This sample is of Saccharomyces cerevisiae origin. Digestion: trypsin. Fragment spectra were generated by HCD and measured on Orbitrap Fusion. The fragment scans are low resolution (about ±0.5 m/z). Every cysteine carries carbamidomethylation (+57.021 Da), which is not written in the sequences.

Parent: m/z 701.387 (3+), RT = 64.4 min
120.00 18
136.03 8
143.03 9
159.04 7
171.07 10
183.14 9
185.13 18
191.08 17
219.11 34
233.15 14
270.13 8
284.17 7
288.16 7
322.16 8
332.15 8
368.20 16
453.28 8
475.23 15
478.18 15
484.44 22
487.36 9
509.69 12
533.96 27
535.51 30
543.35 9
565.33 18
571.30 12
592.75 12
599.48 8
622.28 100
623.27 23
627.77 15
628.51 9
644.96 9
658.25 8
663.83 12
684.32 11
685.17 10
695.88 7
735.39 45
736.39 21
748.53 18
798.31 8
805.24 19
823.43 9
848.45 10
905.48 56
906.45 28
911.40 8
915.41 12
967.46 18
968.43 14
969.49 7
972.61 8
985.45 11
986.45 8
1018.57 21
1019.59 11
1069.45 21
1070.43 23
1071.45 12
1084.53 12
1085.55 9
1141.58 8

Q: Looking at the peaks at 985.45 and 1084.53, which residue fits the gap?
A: Measured gap 99.08 versus residue mass 99.07: a match to valine (V).

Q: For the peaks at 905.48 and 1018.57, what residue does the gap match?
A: The peaks are 113.09 apart, matching leucine or isoleucine (L/I) with residue mass 113.08.

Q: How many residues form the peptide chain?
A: Residues: 20.

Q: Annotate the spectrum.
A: 185.13 -> y1, 322.16 -> y2, 478.18 -> y4, 565.33 -> y5, 622.28 -> y6, 735.39 -> y7, 368.20 -> y7^2, 848.45 -> y8, 905.48 -> y9, 453.28 -> y9^2, 1018.57 -> y10, 509.69 -> y10^2, 663.83 -> y19^3, 684.32 -> b6, 985.45 -> b9, 1084.53 -> b10, 599.48 -> b11^2, 627.77 -> b12^2, 967.46 -> b9-H2O, 533.96 -> b10-H2O^2, 183.14 -> a2, 623.27 -> y6 M+1, 736.39 -> y7 M+1, 906.45 -> y9 M+1, 986.45 -> b9 M+1, 1019.59 -> y10 M+1, 1085.55 -> b10 M+1

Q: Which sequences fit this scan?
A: LPETENLSTVIGILGSGVHR[Label:13C(6)15N(4)]
Reliability: 99%

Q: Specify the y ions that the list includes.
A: y1, y2, y4, y5, y6, y7, y8, y9, y10 and y19.

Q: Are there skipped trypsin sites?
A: The peptide contains none.